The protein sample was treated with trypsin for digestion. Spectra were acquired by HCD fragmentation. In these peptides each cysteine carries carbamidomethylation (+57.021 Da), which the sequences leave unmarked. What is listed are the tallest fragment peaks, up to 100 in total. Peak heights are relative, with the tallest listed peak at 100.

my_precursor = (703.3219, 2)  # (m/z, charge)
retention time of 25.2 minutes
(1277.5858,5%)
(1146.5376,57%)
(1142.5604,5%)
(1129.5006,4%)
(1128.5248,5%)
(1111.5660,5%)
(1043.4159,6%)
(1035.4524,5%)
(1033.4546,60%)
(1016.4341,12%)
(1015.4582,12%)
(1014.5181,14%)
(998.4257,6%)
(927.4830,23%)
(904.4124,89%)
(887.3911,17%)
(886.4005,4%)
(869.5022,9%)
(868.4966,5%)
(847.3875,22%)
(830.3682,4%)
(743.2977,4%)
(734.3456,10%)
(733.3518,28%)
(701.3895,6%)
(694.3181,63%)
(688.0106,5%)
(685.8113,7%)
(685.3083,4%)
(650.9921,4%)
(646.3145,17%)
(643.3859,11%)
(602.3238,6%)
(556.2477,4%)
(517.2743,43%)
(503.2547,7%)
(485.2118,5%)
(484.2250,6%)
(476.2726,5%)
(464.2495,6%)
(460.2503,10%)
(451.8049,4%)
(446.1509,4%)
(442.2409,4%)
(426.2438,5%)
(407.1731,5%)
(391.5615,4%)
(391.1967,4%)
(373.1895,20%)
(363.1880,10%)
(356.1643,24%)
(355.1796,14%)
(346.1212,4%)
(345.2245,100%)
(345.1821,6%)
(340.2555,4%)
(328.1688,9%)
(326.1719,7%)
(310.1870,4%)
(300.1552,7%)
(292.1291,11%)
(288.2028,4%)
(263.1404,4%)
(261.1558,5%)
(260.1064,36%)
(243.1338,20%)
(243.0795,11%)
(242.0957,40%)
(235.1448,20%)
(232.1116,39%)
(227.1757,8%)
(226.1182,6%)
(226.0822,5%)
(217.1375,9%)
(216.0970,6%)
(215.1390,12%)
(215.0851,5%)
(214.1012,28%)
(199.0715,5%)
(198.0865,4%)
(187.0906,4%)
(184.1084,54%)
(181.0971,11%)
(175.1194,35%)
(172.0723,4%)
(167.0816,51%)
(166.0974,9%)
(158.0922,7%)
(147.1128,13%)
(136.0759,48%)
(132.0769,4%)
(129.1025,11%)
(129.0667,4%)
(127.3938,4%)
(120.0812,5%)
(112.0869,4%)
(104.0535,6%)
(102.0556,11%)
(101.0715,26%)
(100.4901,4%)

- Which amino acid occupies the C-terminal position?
  Arginine, written R.

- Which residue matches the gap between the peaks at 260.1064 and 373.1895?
  Measured gap 113.0831 versus residue mass 113.0841: a match to leucine or isoleucine (L/I).

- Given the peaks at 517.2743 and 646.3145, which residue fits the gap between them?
  The gap comes to 129.0402. The residue that fits is glutamate (E), residue mass 129.0426.

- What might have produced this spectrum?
  QMLEGNSEGN[Deamidated]GLR
Confidence: 99%

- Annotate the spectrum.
  - a(1), 101.0715
- immonium E, 102.0556
- immonium M, 104.0535
- immonium R-NH3, 112.0869
- y(1)-NH3, 158.0922
- internal-GN, 172.0723
- y(1), 175.1194
- internal-LE-CO, 215.1390
- a(2), 232.1116
- b(2)-H2O, 242.0957
- b(2)-NH3, 243.0795
- internal-LE, 243.1338
- b(2), 260.1064
- y(2), 288.2028
- internal-LEG, 300.1552
- y(3), 345.2245
- b(3)-H2O, 355.1796
- b(3)-NH3, 356.1643
- b(3), 373.1895
- y(4)-H2O, 442.2409
- y(4), 460.2503
- b(4)-H2O, 484.2250
- b(4)-NH3, 485.2118
- y(5), 517.2743
- y(6), 646.3145
- p-H2O^2, 694.3181
- y(7), 733.3518
- b(7)-NH3, 743.2977
- y(8)-NH3, 830.3682
- y(8), 847.3875
- y(9)-H2O, 886.4005
- y(9)-NH3, 887.3911
- y(9), 904.4124
- y(10)-NH3, 1016.4341
- y(10), 1033.4546
- b(10)-H2O, 1043.4159
- y(11)-H2O, 1128.5248
- y(11)-NH3, 1129.5006
- y(11), 1146.5376
- y(12), 1277.5858

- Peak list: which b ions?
  b2 and b3.

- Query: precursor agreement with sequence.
  Error -0.8 ppm vs. calculated m/z 703.3224.